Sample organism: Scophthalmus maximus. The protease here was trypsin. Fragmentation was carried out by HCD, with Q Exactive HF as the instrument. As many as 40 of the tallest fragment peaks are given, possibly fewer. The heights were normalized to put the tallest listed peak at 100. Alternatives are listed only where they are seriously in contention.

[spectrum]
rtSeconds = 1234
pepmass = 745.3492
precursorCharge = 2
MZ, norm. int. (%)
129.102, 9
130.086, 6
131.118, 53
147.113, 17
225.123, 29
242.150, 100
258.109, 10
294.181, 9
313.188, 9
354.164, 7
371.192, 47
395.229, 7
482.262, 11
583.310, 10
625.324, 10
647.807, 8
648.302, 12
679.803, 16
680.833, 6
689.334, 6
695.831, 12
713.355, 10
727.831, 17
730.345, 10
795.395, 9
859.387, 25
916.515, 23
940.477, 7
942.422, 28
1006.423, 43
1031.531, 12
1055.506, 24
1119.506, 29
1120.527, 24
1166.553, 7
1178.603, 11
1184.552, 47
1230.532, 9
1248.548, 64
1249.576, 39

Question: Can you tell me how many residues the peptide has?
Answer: 12 residues.

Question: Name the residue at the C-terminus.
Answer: The residue is lysine (K).

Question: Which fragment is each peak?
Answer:
y1 +K: 147.113
y2 +F: 294.181
y3 +T: 395.229
y4 +S: 482.262
y5 +T: 583.310
y6 +M(ox): 730.345
y7 +E: 859.387
y8 +M(ox): 1006.423
y9 +I: 1119.506
y10 +E: 1248.548
b2 +LQ: 242.150
b3 +E: 371.192
y1-H2O: 129.102
y1-NH3: 130.086
y8-CH4SO: 942.422
y9-CH4SO: 1055.506
y10-CH4SO: 1184.552
y10-H2O: 1230.532
y11-H2O(2+): 679.803
b2-NH3: 225.123
b3-NH3: 354.164
precursor-CH4SO(2+): 713.355
int(QE): 258.109

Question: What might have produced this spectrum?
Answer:
#1 LQEIM(ox)EM(ox)TSTFK - 0.99